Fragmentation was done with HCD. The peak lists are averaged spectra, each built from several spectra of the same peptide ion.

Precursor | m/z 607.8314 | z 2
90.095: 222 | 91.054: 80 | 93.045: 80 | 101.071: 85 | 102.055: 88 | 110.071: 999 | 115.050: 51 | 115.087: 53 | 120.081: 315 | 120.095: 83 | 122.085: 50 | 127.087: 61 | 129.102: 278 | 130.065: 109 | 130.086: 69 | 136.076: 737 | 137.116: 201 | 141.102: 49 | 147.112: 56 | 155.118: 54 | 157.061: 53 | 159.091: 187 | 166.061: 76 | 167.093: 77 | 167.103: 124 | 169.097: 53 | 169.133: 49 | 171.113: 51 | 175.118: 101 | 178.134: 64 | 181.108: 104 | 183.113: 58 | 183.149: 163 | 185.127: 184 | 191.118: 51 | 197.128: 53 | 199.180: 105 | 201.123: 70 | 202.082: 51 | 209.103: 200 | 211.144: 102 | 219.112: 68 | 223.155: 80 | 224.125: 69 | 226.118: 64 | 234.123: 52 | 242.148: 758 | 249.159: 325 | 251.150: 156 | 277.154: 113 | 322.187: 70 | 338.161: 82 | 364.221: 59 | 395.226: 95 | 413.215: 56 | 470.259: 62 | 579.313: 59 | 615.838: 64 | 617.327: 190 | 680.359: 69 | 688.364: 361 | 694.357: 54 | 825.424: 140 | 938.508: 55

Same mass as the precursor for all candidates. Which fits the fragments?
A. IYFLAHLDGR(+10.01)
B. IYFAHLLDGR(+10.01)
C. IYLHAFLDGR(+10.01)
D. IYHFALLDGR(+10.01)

C.

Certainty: almost certain
Identified fragments: 110.071 [immonium H], 120.081 [immonium F], 136.076 [immonium Y], 181.108 [internal HA-CO], 185.127 [y1], 191.118 [internal AF-CO], 209.103 [internal HA], 219.112 [internal AF], 223.155 [internal LH-CO], 242.148 [y2], 249.159 [a2], 251.150 [internal LH], 277.154 [b2], 322.187 [internal LHA], 413.215 [y7^2], 470.259 [y4], 617.327 [y5], 688.364 [y6], 825.424 [y7], 938.508 [y8]